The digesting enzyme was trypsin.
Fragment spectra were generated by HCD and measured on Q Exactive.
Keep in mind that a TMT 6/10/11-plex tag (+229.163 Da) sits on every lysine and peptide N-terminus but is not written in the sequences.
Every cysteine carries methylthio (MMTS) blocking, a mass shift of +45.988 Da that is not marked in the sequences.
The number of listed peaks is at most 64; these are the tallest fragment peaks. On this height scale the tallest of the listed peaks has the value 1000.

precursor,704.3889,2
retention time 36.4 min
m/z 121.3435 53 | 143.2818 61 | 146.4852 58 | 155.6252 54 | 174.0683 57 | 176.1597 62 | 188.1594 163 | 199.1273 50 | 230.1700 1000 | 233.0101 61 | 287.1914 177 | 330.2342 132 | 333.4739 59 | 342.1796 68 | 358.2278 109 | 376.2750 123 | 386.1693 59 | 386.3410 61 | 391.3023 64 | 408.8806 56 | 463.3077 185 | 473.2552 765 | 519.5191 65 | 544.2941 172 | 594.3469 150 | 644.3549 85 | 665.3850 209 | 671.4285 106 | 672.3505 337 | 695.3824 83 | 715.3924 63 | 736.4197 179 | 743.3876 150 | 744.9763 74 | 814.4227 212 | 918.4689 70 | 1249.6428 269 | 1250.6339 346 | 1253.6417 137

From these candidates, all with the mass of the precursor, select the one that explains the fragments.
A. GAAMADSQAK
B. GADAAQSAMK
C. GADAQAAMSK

(C)
Tally of matched b and y ions: 3 for A, 7 for B and 12 for C.

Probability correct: 0.99
Annotation: whole tag = 230.17 | b1 = 287.19 | a2 = 330.23 | AQAA internal = 342.18 | b2 = 358.23 | y1 = 376.28 | ADAQ internal = 386.17 | y2 = 463.31 | b3 = 473.26 | b4 = 544.29 | y3 = 594.35 | a5 = 644.35 | y4 = 665.39 | b5 = 672.35 | parent-H2O^2 = 695.38 | a6 = 715.39 | y5 = 736.42 | b6 = 743.39 | b7 = 814.42